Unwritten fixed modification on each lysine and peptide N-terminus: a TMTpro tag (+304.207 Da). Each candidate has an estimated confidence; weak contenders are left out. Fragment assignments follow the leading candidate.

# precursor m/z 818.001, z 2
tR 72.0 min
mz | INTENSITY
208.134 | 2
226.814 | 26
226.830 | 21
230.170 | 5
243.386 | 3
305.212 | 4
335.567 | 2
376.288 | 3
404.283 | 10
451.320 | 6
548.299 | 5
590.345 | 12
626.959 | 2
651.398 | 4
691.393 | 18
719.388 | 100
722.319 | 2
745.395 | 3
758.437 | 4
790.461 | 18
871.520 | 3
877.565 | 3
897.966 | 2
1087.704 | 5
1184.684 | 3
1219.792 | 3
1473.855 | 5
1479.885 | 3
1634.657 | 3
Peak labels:
- 451.320: y1 +K
- 651.398: y3 +AE
- 877.565: y5 +LL
- 1087.704: y7 +PL
- 548.299: b2 +NE
- 758.437: b4 +PL
- 871.520: b5 +L
- 1184.684: b8 +LAE
- 305.212: tag ion
Candidates:
#1 NEPLLLAEK, probability 90%
Mods: only the fixed ones | Monoisotopic mass: 1633.9900 Da | Share of listed intensity explained: 13% | Backbone bonds with an ion: 5 of 8 | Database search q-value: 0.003 | From protein: diguanylate cyclase (Bd3766, Q6MGZ9) | Measured neutral mass: 1633.987 Da

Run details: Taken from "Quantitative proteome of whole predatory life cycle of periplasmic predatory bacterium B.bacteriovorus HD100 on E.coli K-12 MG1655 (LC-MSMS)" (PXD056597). The sample analysed here came from Bdellovibrio bacteriovorus HD100. Conditions of this sample: strain: HD100 and K-12 MG1655; material: cell pellet; genotype: wild type; medium: Ca/HEPES buffer. Enzyme: trypsin. Recorded on Orbitrap Fusion Lumos.